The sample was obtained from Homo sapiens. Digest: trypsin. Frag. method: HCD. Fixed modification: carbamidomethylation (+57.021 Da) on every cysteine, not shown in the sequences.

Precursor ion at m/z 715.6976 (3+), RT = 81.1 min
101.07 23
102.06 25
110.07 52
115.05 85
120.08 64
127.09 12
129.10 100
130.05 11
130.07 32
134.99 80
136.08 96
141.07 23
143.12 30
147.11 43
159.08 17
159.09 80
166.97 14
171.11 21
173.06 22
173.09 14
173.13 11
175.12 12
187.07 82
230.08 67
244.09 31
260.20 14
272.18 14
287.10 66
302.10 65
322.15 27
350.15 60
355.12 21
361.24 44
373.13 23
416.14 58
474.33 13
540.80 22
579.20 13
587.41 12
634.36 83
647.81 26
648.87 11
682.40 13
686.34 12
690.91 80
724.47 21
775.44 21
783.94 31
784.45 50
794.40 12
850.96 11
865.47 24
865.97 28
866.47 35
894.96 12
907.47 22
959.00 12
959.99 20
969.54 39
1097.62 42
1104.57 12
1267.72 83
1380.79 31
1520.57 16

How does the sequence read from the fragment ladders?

The precursor ion (m/z 715.6976, charge 3+) has a neutral mass of 2144.071 Da.

y ladder as read from the C-terminus, with water plus a proton (19.018) as the base:
y1 147.11: +128.09 = K
y2 260.20: +113.09 = L/I
y3 361.24: +101.04 = T
y4 474.33: +113.09 = L/I
y5 587.41: +113.08 = L/I
y6 724.47: +137.06 = H
y(n) 1097.62: +373.15 = residues not identified by this step
y(n) 1267.72: +170.10 = a gap (could be A + V, or G + L/I, in either order)
y(n) 1380.79: +113.07 = L/I
Mass difference, last y ion to MH+: 764.29 = residues not identified by this step

Starting from a proton (1.007), the b series reads from the N-terminus:
b(n) 115.05: +114.04 = tentatively N, or G + G
b(n) 230.08: +115.03 = D
b(n) 287.10: +57.02 = G
b(n) 416.14: +129.04 = E
b(n) 579.20: +163.06 = Y

Across the two ladders, b 579.20 to the complement of y 1380.79: 186.10 = W

The steps fix [gap 114.04]DGEYWL[gap 170.10][gap 373.15]HLLTLK, where a mass stands for residues that they leave open. L is written for L/I.

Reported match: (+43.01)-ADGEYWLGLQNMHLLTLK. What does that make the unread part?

(+43.01)-A accounts for the 114.04 gap (calc. 114.043).
GL accounts for the 170.10 gap (calc. 170.106).
QNM accounts for the 373.15 gap (calc. 373.142).
The whole peptide comes to 2144.072 Da, against 2144.071 measured.

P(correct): 99%
Interpreted peaks: y1 (147.11) | y2 (260.20) | y3 (361.24) | y4 (474.33) | y5 (587.41) | y6 (724.47) | y9 (1097.62) | y11 (1267.72) | y11^2 (634.36) | y12 (1380.79) | y12^2 (690.91) | y13^2 (783.94) | y14^2 (865.47) | b1 (115.05) | b2 (230.08) | b3 (287.10) | b4 (416.14) | b5 (579.20) | y1-18 (129.10) | y9-17^2 (540.80) | y12-17^2 (682.40) | y13-17^2 (775.44) | internal LG-28 (143.12) | internal GE-28 (159.08) | internal LG (171.11) | internal DG (173.06) | internal GE (187.07) | internal DGE (302.10) | internal YW-28 (322.15) | internal YW (350.15) | imm(Q) (101.07) | imm(E) (102.06) | imm(H) (110.07) | imm(Y) (136.08) | imm(W) (159.09) | y13^2 isotope (784.45) | y14^2 isotope (865.97) | y14^2 2nd isotope (866.47)